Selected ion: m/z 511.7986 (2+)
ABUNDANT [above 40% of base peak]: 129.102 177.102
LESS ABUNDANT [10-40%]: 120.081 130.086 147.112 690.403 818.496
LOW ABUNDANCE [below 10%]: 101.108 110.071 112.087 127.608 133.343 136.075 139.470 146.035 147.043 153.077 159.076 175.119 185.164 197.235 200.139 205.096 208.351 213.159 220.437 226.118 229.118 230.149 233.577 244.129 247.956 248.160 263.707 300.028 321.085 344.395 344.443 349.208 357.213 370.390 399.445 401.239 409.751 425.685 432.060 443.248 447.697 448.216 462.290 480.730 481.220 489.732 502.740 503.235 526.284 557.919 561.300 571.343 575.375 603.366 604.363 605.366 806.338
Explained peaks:
101.108  K immonium
120.081  F immonium
129.102  y1-H2O
130.086  y1-NH3
147.112  y1
177.102  a2
205.096  b2
229.118  int(DI)
230.149  y2-H2O
244.129  int(KD)
248.160  y2
349.208  y3
357.213  int(KDI)
401.239  y7-NH3^2
409.751  y7^2
443.248  int(DIIT)
448.216  b4
462.290  y4
561.300  b5
575.375  y5
690.403  y6
818.496  y7
Putative peptide: GFKDIITTK
Posterior probability: 0.99
Modified residues: none | Theoretical neutral mass: 1021.5808 Da | Matched intensity: 68% | Bonds covered: 7 of 8 | Protein: DNA polymerase (2, P03680) | Neutral mass: 1021.583 Da | Residues the ladder does not order: G1-F2

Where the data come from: Sample conditions: material: cell-free expression reaction (PURE system); time: 16 h at 37 °C; extract: tryptic digest. Peptides were generated by digestion with trypsin. Instrument for these spectra: Q Exactive.